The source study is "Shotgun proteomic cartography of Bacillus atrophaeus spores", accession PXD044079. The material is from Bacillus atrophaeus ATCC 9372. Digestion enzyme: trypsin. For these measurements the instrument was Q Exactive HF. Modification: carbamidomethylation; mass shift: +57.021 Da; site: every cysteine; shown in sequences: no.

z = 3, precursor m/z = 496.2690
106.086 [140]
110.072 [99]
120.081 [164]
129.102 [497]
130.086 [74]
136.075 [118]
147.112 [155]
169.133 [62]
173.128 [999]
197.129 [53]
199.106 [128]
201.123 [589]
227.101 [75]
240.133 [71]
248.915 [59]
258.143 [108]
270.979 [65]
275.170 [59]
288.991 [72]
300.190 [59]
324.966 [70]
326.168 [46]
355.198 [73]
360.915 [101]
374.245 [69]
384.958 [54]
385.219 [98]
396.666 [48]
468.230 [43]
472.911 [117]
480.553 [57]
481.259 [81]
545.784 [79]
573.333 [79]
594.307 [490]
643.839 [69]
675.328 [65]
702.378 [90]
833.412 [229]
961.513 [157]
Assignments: y(1) 147.112; y(2) 275.170; y(3) 374.245; y(5) 573.333; y(6) 702.378; y(7) 833.412; y(8) 961.513; y(8) 2+ 481.259; y(9) 2+ 545.784; y(10) 2+ 594.307; y(11) 2+ 643.839; b(2) 201.123; b(3) 300.190; y(1)-H2O 129.102; y(1)-NH3 130.086; y(2)-NH3 258.143; a(2) 173.128; internal VP-CO 169.133; internal VP 197.129; internal PE-CO 199.106; internal PE 227.101; internal VPE 326.168; internal PEK 355.198
Likeliest peptide: SLVPEKMEAQVQK (high)
Modified residues: none; Molecular formula: C64H111N17O21S; Calculated mass: 1485.7861 Da; Mass error: -0.6 ppm; Cleavages seen: 10 of 12; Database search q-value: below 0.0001; Organism: Bacillus atrophaeus; Observed mass: 1485.785 Da; Order taken from the database: S1-L2, A9-Q10